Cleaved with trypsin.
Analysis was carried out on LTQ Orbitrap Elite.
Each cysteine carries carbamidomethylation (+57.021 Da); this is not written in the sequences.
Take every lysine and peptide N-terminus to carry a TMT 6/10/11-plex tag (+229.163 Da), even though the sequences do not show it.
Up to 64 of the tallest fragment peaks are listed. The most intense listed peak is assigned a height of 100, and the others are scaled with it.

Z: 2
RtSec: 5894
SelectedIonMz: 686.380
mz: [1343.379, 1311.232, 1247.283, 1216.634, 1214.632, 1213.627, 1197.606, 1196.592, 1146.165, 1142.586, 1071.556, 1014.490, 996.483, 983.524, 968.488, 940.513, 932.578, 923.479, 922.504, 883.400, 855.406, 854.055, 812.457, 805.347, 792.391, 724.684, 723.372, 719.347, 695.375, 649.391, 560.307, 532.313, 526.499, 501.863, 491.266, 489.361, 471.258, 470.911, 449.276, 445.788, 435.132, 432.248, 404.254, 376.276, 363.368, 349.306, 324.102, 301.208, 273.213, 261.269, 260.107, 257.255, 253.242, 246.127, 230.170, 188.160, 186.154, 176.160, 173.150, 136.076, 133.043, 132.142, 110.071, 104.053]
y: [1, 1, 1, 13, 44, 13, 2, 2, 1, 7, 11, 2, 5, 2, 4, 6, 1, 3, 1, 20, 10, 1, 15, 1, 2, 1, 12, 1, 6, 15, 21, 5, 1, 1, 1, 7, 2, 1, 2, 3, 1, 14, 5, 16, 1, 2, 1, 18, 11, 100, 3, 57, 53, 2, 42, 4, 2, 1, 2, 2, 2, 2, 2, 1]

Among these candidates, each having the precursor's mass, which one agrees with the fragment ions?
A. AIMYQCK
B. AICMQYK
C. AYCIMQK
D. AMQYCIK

Choice D (AMQYCIK). Number of matched b and y ions: 4 for A, 4 for B, 4 for C and 12 for D.

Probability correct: 99%
Fragment matches: 104.053 Imm-M, 133.043 Imm-C(cam), 136.076 Imm-Y, 230.170 intact tag, 273.213 a1, 301.208 b1, 376.276 y1, 404.254 a2, 432.248 b2, 489.361 y2, 532.313 a3, 560.307 b3, 649.391 y3, 695.375 a4, 723.372 b4, 812.457 y4, 855.406 a5, 883.400 b5, 923.479 y5-NH3, 940.513 y5, 968.488 a6, 996.483 b6, 1071.556 y6